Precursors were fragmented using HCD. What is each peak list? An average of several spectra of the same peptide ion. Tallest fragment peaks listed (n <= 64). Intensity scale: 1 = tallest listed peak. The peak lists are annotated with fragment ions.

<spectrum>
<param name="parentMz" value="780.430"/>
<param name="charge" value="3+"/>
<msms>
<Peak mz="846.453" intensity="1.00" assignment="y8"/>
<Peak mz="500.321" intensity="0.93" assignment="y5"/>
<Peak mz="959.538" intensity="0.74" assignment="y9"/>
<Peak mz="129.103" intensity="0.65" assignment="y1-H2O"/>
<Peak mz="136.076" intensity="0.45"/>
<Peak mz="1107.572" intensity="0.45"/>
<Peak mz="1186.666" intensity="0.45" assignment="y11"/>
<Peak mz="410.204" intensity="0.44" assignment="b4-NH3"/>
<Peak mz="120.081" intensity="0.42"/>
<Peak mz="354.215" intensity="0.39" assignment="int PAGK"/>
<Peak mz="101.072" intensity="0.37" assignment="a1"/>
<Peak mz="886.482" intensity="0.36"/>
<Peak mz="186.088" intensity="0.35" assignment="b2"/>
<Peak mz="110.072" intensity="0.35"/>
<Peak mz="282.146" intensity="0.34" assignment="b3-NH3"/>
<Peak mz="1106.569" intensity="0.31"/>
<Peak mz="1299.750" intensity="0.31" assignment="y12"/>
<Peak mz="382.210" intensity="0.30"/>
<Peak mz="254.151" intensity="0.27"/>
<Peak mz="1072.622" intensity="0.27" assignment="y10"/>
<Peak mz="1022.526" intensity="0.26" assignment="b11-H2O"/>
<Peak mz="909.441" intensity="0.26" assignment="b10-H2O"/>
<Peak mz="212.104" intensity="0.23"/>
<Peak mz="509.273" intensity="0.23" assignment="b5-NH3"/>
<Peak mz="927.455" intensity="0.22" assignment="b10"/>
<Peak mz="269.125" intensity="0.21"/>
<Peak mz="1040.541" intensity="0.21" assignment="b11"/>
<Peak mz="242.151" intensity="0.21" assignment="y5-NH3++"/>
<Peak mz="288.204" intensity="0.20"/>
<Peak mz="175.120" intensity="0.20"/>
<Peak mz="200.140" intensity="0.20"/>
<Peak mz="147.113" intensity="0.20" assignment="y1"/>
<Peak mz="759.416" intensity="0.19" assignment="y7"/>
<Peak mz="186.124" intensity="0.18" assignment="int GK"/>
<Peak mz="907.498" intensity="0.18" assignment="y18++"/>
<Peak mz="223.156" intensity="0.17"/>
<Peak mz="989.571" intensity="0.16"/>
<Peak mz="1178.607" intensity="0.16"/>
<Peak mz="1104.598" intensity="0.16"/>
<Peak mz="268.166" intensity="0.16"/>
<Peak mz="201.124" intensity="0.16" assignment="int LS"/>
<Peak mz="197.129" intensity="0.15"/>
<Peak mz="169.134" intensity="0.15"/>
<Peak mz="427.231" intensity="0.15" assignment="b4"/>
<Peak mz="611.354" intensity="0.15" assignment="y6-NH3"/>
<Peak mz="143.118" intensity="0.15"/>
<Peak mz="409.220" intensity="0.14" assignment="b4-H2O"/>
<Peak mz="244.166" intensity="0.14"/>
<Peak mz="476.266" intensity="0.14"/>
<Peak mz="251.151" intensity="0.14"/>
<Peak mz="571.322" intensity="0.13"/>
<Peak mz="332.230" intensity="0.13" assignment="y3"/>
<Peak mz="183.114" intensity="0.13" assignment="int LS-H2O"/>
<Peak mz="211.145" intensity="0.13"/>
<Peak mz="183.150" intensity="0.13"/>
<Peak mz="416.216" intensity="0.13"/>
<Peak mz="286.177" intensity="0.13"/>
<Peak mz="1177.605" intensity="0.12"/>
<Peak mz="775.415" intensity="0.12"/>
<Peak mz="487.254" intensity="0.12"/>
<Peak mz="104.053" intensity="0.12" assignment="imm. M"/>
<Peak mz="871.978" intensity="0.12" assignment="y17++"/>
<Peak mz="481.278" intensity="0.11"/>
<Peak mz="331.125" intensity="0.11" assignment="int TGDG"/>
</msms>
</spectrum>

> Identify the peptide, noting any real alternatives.
QGIQVATGDGILNLLSMQPAGKK
Match confidence: 0.99
Alternative assignments: none close

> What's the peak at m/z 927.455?
m/z 927.455 is b10: the first 10 residues (QGIQVATGDG), charge 1+.

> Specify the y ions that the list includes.
y1, y3, y5, y7, y8, y9, y10, y11, y12, y17 and y18.

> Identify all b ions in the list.
b2, b4, b10 and b11.

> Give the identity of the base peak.
m/z 846.453 is labelled y8, which refers to the last 8 residues (SMQPAGKK), charge 1+.